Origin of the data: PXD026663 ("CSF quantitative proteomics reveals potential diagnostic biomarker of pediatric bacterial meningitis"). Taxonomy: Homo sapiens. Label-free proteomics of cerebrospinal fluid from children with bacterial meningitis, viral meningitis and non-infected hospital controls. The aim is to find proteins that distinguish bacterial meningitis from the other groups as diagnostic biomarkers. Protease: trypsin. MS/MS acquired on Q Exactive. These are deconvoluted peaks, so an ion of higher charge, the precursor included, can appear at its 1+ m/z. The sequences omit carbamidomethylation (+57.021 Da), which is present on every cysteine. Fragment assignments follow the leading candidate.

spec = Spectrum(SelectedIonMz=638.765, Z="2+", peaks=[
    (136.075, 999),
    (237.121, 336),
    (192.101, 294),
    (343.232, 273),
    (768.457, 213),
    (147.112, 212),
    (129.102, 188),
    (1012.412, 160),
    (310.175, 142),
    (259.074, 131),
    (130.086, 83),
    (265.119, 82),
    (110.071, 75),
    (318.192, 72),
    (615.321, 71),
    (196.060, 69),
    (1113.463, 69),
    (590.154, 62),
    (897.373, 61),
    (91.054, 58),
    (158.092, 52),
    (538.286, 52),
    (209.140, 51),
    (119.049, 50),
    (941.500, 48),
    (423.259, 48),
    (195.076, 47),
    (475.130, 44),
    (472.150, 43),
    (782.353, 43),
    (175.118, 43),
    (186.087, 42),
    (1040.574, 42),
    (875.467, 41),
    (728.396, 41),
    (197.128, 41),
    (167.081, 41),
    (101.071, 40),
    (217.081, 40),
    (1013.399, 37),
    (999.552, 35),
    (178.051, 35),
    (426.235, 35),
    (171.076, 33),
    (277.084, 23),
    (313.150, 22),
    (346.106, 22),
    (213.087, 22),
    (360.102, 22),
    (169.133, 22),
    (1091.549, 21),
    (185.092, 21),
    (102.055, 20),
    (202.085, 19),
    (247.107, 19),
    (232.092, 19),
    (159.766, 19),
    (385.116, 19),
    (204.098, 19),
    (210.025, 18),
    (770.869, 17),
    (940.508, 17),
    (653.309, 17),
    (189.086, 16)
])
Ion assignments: [(147.112, "y1"), (310.175, "y2"), (423.259, "y3"), (538.286, "y4"), (653.309, "y5"), (782.353, "y6"), (897.373, "y7"), (1012.412, "y8"), (1113.463, "y9"), (265.119, "b2"), (129.102, "y1-18"), (130.086, "y1-17"), (247.107, "b2-18"), (237.121, "a2"), (189.086, "int(TD-28)"), (217.081, "int(TD)"), (360.102, "int(DDE)"), (475.130, "int(DDED)"), (102.055, "E immonium"), (136.075, "Y immonium")]
Candidate peptides:
#1 YTDDEDDIYK (0.99)
PTMs: none
Formula: C55H77N11O24
Calculated mass: 1275.5143 Da
Taxon: Homo sapiens
Neutral mass: 1275.515 Da
Cleavage: one end was not made by the enzyme
Stretches of unproven order: none